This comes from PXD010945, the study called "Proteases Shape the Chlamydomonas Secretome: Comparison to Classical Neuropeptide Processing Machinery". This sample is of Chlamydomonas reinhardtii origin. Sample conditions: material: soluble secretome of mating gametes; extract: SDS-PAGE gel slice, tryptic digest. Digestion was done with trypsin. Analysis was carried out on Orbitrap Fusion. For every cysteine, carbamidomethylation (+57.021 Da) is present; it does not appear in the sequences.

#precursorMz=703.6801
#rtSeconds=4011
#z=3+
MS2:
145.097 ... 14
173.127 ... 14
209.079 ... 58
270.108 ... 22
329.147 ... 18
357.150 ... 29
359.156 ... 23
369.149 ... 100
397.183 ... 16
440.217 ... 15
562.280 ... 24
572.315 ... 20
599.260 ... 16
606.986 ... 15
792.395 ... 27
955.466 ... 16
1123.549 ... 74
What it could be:
* GETAVVTVNDPAYGYGDKPR (prob. 0.90)
PTMs: none
Molecular formula: C92H141N25O32
Monoisotopic mass: 2108.0174 Da
Mass error: +0.5 ppm
Intensity explained: 48%
Bond coverage: 5 of 19
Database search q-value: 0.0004
Species: Chlamydomonas reinhardtii
Residues the ladder does not order: G1-A4, V5-D10, P11-A12, G14-Y15, G16-R20
Peak labels: b(3)-H2O (270.108), internal-VND (329.147), b(4) (359.156), b(5)-H2O (440.217), y(10)(2+) (562.280), y(5) (572.315), y(7) (792.395), y(8) (955.466), y(10) (1123.549)